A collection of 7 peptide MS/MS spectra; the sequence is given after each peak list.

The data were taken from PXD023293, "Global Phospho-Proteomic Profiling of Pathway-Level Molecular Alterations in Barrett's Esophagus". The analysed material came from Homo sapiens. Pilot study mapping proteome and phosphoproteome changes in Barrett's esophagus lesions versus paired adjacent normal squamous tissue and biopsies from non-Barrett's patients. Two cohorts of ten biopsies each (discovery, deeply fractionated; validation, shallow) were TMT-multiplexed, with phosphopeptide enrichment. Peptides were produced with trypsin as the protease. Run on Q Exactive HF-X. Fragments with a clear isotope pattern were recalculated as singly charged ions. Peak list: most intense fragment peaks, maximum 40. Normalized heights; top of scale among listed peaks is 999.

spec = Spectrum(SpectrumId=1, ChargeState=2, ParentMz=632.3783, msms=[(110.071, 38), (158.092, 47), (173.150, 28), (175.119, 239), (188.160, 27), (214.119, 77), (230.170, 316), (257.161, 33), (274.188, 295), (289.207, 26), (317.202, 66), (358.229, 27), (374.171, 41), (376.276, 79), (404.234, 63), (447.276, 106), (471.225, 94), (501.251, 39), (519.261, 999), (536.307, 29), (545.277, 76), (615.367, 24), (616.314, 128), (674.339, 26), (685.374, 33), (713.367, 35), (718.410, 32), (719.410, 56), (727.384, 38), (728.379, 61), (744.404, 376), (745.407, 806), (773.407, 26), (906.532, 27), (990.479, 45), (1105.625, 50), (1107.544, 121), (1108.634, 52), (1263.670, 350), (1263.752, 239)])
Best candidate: (tmt)-QSGLLC(cam)K(tmt) (high)
Modified residues: a TMT 6/10/11-plex tag on the N-terminus, carbamidomethylation on C6 and a TMT 6/10/11-plex tag on K7 | Explained intensity: 14% | Protein's organism: Homo sapiens
Labelled peaks: 230.17 is whole tag | 358.23 is b1+ | 376.28 is y1+ | 536.31 is y2+ | 615.37 is b4+ | 906.53 is y6+ | 1263.75 is prec+

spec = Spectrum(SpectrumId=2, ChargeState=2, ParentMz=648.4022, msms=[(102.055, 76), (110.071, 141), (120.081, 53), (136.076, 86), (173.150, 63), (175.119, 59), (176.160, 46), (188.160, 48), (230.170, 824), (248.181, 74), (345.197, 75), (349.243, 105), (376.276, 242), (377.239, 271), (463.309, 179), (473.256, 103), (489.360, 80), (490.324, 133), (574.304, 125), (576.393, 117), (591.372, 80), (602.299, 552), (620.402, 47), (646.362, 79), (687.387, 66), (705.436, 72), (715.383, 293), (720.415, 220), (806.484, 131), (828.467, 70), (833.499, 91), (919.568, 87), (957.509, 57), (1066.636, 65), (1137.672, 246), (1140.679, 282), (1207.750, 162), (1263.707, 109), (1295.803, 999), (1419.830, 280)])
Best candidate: (tmt)-FLTEISK(tmt) (very high)
Modified residues: a TMT 6/10/11-plex tag on the N-terminus and a TMT 6/10/11-plex tag on K7 | Explained intensity: 53% | Protein's organism: Homo sapiens
Labelled peaks: 102.06 is imm E | 120.08 is imm F | 230.17 is whole tag | 349.24 is a1+ | 376.28 is y1+ | 377.24 is b1+ | 463.31 is y2+ | 490.32 is b2+ | 576.39 is y3+ | 591.37 is b3+ | 705.44 is y4+ | 720.42 is b4+ | 806.48 is y5+ | 833.50 is b5+ | 919.57 is y6+ | 1295.80 is prec+

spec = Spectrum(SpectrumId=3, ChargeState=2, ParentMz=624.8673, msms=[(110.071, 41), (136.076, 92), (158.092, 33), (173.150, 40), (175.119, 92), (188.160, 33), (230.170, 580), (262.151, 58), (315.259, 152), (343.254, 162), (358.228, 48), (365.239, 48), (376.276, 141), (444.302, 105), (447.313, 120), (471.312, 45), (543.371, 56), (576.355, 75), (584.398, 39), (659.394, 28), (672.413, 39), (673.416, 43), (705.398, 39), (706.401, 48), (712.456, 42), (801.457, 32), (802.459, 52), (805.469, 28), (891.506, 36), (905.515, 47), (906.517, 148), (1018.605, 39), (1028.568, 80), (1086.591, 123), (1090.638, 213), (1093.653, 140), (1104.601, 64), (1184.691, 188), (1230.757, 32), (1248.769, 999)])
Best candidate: (tmt)-QLLQYQAR (high)
Modified residues: a TMT 6/10/11-plex tag on the N-terminus | Explained intensity: 23% | Protein's organism: Homo sapiens
Labelled peaks: 136.08 is imm Y | 158.09 is y1-NH3+ | 175.12 is y1+ | 230.17 is whole tag | 358.23 is b1+ | 471.31 is b2+ | 584.40 is b3+ | 712.46 is b4+ | 891.51 is y7+

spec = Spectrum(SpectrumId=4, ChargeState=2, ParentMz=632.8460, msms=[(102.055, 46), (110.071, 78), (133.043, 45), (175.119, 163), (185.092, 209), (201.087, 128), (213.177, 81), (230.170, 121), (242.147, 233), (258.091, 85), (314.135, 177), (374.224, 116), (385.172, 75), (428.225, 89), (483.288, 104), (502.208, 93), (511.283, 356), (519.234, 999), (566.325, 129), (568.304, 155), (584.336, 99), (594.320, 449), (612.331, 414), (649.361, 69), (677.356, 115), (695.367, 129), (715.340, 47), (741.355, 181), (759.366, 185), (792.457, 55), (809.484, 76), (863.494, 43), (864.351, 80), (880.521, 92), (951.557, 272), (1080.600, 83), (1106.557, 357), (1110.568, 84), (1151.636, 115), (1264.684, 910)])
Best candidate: (ac)-AAEAAGGK(tmt)YR (very high)
Modified residues: acetylation on the N-terminus and a TMT 6/10/11-plex tag on K8 | Explained intensity: 33% | Protein's organism: Homo sapiens
Labelled peaks: 102.06 is imm E | 175.12 is y1+ | 185.09 is b2+ | 230.17 is whole tag | 314.14 is b3+ | 385.17 is b4+ | 792.46 is y5-NH3+ | 809.48 is y5+ | 863.49 is y6-NH3+ | 880.52 is y6+ | 951.56 is y7+ | 1080.60 is y8+ | 1151.64 is y9+ | 1264.68 is prec+

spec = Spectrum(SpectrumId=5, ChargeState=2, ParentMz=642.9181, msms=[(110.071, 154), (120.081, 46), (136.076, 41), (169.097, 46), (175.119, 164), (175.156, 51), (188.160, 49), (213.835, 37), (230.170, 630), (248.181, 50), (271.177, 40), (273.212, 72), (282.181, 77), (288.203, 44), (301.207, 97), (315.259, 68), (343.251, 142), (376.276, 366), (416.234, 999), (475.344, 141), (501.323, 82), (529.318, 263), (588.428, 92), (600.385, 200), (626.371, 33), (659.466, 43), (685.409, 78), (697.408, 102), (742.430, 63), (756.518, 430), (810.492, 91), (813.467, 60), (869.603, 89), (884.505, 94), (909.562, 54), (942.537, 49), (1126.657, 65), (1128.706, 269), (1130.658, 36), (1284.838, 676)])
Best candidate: (tmt)-ADIPALVK(tmt) (very high)
Modified residues: a TMT 6/10/11-plex tag on the N-terminus and a TMT 6/10/11-plex tag on K8 | Explained intensity: 60% | Protein's organism: Homo sapiens
Labelled peaks: 169.10 is internal PA | 230.17 is whole tag | 273.21 is a1+ | 282.18 is internal IPA | 301.21 is b1+ | 376.28 is y1+ | 416.23 is b2+ | 475.34 is y2+ | 501.32 is a3+ | 529.32 is b3+ | 588.43 is y3+ | 626.37 is b4+ | 659.47 is y4+ | 697.41 is b5+ | 756.52 is y5+ | 810.49 is b6+ | 869.60 is y6+ | 909.56 is b7+

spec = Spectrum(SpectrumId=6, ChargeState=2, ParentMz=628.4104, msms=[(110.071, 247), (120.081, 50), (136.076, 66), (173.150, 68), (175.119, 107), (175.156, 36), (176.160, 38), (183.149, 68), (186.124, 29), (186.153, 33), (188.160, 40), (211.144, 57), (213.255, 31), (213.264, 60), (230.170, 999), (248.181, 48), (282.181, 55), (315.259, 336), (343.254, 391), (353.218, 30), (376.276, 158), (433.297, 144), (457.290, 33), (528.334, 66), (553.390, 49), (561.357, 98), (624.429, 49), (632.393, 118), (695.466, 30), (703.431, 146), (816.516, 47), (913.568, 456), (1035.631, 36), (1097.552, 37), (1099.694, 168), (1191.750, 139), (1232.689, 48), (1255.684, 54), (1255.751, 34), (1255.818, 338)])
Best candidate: (tmt)-LPLAAQGK(tmt) (very high)
Modified residues: a TMT 6/10/11-plex tag on the N-terminus and a TMT 6/10/11-plex tag on K8 | Explained intensity: 72% | Protein's organism: Homo sapiens
Labelled peaks: 183.15 is internal PL-CO | 211.14 is internal PL | 230.17 is whole tag | 282.18 is internal PLA | 315.26 is a1+ | 343.25 is b1+ | 353.22 is internal PLAA | 376.28 is y1+ | 433.30 is y2+ | 457.29 is y7++ | 553.39 is b3+ | 561.36 is y3+ | 624.43 is b4+ | 632.39 is y4+ | 695.47 is b5+ | 703.43 is y5+ | 816.52 is y6+ | 913.57 is y7+ | 1255.82 is prec+

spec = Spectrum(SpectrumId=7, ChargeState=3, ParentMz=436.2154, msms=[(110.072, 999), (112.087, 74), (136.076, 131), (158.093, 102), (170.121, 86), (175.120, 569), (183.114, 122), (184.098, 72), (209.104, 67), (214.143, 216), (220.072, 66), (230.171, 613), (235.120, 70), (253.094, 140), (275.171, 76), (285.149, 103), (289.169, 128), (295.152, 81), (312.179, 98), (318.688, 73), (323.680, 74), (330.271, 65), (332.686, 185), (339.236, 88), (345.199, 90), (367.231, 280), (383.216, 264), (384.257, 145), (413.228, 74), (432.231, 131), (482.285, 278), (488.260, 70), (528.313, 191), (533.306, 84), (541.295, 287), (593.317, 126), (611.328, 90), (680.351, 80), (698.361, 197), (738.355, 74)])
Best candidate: (tmt)-DSHSYQNAR (high)
Modified residues: a TMT 6/10/11-plex tag on the N-terminus | Explained intensity: 48% | Protein's organism: Homo sapiens
Labelled peaks: 110.07 is imm H | 112.09 is imm R-NH3 | 136.08 is imm Y | 158.09 is y1-NH3+ | 175.12 is y1+ | 230.17 is whole tag | 285.15 is b3++ | 345.20 is b1+ | 432.23 is b2+ | 488.26 is y4+ | 541.30 is a3+ | 738.36 is y6+